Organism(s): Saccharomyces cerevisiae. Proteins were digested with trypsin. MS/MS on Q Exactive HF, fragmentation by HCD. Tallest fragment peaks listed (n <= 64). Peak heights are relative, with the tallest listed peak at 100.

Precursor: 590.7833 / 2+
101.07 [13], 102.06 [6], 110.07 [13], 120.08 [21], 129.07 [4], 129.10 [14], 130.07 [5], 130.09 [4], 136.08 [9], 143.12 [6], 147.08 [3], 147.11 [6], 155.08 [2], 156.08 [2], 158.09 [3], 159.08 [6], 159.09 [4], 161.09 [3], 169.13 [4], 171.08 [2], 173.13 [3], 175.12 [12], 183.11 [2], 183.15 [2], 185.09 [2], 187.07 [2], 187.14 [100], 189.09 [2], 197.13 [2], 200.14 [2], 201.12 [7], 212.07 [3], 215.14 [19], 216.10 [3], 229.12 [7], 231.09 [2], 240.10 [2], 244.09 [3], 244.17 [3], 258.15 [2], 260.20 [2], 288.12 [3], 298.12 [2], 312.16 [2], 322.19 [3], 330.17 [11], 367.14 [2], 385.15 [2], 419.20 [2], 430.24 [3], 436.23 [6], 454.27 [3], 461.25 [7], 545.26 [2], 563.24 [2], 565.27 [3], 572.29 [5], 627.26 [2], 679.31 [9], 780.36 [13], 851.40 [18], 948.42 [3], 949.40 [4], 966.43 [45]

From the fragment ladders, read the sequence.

A precursor at m/z 590.7833 with charge 2+ means a neutral mass of 1179.552 Da.

y series read C-terminus first; origin at water plus a proton (19.018):
y1 175.12: +156.10 = R
y2 322.19: +147.07 = F
y3 436.23: +114.04 = N
y4 565.27: +129.04 = E
y5 679.31: +114.04 = N
y6 780.36: +101.05 = T
y7 851.40: +71.04 = A
y8 966.43: +115.03 = D
Remaining mass between the last y ion and MH+: 214.13 = a gap that may be L/I + T (this step gives no order)

For the b series, read from the N-terminus and start from a proton (1.007):
b2 215.14: +214.13 = a gap that may be L/I + T (this step gives no order)
b3 330.17: +115.03 = D

Together the steps give (214.13 Da)DATNENFR, with each open stretch written as its mass.

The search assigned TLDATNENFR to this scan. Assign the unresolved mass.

TL accounts for the 214.13 gap (calc. 214.132).
The peptide's calculated mass is 1179.552 Da.

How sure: 99%
Fragment annotation:
* 102.06 = imm. E
* 120.08 = imm. F
* 158.09 = y1-NH3
* 159.08 = internal DA-CO
* 175.12 = y1
* 187.07 = internal DA
* 187.14 = a2
* 197.13 = b2-H2O
* 201.12 = internal LD-CO
* 215.14 = b2
* 216.10 = internal TN
* 229.12 = internal LD
* 244.09 = internal NE
* 288.12 = internal DAT
* 312.16 = b3-H2O
* 322.19 = y2
* 330.17 = b3
* 419.20 = y3-NH3
* 436.23 = y3
* 565.27 = y4
* 679.31 = y5
* 780.36 = y6
* 851.40 = y7
* 948.42 = y8-H2O
* 949.40 = y8-NH3
* 966.43 = y8